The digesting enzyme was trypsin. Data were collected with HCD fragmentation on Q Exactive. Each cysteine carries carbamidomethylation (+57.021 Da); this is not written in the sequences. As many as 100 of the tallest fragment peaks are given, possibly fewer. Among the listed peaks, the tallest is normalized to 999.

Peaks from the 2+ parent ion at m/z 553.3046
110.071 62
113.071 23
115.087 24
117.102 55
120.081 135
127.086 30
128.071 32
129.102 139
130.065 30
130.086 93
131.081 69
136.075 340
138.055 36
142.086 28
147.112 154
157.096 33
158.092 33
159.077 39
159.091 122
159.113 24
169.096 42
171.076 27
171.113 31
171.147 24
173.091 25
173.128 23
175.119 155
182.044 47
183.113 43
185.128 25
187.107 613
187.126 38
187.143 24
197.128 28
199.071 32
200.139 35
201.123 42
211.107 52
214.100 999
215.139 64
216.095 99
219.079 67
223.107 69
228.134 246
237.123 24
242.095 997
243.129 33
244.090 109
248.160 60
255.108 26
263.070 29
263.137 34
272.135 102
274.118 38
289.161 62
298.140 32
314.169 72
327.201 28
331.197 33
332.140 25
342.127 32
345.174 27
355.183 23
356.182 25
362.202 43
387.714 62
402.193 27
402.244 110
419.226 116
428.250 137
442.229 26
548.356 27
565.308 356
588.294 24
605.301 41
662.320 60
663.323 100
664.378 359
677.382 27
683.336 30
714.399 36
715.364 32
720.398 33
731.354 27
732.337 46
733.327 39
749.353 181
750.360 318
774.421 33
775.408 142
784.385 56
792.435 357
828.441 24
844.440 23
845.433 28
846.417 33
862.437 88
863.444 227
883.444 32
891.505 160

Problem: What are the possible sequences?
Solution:
- DVVQVYINR, probability 99%

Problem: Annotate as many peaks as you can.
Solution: 175.119 = y1, 289.161 = y2, 402.244 = y3, 565.308 = y4, 664.378 = y5, 792.435 = y6, 891.505 = y7, 314.169 = b3, 442.229 = b4, 158.092 = y1-NH3, 272.135 = y2-NH3, 775.408 = y6-NH3, 187.107 = a2, 327.201 = internal-VVQ, 136.075 = imm Y

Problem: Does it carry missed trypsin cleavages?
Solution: No missed sites.

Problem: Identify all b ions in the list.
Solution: b3 and b4.

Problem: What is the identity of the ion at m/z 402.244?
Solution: It is y3 at m/z 402.244: the last 3 residues (INR), charge 1+.